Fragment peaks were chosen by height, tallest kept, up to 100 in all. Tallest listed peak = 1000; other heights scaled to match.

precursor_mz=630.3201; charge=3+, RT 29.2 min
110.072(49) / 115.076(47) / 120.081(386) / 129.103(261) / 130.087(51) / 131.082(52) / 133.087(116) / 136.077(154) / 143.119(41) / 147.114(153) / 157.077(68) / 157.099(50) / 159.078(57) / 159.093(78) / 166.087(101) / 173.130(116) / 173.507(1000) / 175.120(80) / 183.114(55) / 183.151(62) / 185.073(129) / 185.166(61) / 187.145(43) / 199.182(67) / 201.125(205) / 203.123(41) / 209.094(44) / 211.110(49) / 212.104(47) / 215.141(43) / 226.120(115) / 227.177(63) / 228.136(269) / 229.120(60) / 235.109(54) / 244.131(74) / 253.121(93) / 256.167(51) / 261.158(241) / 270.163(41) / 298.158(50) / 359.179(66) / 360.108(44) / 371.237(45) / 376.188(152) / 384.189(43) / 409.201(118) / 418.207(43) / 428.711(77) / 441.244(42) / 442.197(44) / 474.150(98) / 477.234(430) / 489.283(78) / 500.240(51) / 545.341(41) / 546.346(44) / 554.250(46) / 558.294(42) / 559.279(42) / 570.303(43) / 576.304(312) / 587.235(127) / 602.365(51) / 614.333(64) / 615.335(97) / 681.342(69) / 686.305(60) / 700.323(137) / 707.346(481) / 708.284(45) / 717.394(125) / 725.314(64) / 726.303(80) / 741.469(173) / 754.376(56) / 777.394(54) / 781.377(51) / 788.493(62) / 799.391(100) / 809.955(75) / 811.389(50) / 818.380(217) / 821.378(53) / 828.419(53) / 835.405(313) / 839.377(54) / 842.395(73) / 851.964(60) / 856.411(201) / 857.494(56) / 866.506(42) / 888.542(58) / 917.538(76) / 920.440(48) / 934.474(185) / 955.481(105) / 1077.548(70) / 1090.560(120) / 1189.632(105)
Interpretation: LNEDDLVGVVQMVTDNK 0.99
Modified residues: none
Formula: C79H133N21O30S
Explained intensity: 45%
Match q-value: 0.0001
Species: Saccharomyces cerevisiae
Order not shown by the fragments: L1-N2, E3-D5
Marked peaks:
147.114	y1
261.158	y2
131.082	y2++
376.188	y3
477.234	y4
576.304	y5
707.346	y6
835.405	y7
418.207	y7++
934.474	y8
1090.560	y10
1189.632	y11
228.136	b2
587.235	b5
700.323	b6
799.391	b7
856.411	b8
955.481	b9
129.103	y1-H2O
130.087	y1-NH3
244.131	y2-NH3
558.294	y5-H2O
559.279	y5-NH3
818.380	y7-NH3
409.201	y7-H2O++
211.110	b2-NH3
781.377	b7-H2O
828.419	a8
256.167	int. VGV
359.179	int. VQM
360.108	int. EDD
474.150	int. NEDD

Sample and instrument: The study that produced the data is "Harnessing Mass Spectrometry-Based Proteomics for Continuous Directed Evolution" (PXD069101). The sample under study is from Saccharomyces cerevisiae. Recorded for this sample: method: nano C18 LC, Orbitrap Fusion DDA, label-free. Peptides were produced with trypsin as the protease. Fragment ions were generated by HCD.